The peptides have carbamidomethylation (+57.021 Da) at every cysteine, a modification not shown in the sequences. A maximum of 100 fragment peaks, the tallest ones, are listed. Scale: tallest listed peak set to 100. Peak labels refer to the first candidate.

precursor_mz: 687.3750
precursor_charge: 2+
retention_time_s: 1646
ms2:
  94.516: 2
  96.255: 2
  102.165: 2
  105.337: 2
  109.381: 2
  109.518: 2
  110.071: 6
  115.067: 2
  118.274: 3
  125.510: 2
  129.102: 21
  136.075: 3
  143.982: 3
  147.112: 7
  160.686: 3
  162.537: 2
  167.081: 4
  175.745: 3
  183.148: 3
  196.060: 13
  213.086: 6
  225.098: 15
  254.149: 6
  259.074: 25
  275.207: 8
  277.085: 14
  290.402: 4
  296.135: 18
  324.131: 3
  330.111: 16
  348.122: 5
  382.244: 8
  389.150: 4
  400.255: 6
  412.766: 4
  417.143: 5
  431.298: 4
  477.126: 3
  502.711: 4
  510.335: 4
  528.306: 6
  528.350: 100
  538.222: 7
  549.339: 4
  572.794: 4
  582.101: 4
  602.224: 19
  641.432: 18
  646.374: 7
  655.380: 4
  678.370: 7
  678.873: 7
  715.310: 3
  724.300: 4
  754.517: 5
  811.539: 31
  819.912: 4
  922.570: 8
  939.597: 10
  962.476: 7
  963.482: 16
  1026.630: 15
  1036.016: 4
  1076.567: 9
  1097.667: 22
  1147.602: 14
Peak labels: y1 +K 147.112, y2 +K 275.207, y4 +GV 431.298, y5 +P 528.350, y6 +I 641.432, y7 +L 754.517, y8 +G 811.539, y9 +Q 939.597, y10 +S 1026.630, y11 +A 1097.667, y11++ 549.339, b2 +EM[Oxidation] 277.085, b3 +A 348.122, y1-H2O 129.102, y9-NH3 922.570, b2-CH4SO 213.086, b2-H2O 259.074, b3-H2O 330.111, b4-H2O 417.143, b6-H2O 602.224, b7-H2O 715.310, parent-CH4SO++ 655.380, parent-H2O++ 678.370, int. PGV 254.149, int. PGVK 382.244, parent-H2O++ isotope 678.873
Putative peptide: EM[Oxidation]ASQGLIPGVKK, probability 99%
Molecular formula: C59H104N16O19S
Precursor mass error: -2.2 ppm
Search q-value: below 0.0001
Protein match: Small ribosomal subunit protein uS14 (rpsN, A0A0H5B884)
Residues: 85-97
Taxon: Prevotella intermedia
Precursor neutral mass: 1372.735 Da

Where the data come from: This one is from Prevotella intermedia ATCC 25611 = DSM 20706. Sample conditions: strain: ATCC 25611. For digestion, trypsin was used. Spectrometer: Orbitrap Fusion Lumos.